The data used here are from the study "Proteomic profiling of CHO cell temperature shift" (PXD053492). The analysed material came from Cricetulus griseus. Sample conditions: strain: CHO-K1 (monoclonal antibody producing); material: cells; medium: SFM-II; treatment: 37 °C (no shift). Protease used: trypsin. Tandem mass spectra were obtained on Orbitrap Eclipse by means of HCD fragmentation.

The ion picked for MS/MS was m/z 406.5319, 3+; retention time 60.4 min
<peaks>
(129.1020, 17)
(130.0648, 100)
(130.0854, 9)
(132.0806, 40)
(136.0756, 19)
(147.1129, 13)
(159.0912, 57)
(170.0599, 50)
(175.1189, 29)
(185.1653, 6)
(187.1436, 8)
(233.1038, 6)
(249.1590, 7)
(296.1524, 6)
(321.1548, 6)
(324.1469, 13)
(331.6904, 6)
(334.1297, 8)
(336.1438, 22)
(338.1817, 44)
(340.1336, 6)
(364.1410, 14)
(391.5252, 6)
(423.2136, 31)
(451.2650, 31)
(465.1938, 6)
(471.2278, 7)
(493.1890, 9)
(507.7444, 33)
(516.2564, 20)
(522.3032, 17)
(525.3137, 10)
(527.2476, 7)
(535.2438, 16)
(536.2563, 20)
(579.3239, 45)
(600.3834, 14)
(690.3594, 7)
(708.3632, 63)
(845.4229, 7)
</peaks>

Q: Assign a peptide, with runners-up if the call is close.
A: WWHEGALYR - 0.99

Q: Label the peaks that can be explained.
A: immonium Y (136.0756), immonium W (159.0912), y1+ (175.1189), WH-CO internal (296.1524), y2-NH3+ (321.1548), WH internal (324.1469), y2+ (338.1817), y7++ (423.2136), y3+ (451.2650), y8-NH3++ (507.7444), y8++ (516.2564), y4+ (522.3032), y5+ (579.3239), y6-H2O+ (690.3594), y6+ (708.3632), y7+ (845.4229)

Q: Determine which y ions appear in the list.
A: y1, y2, y3, y4, y5, y6, y7 and y8.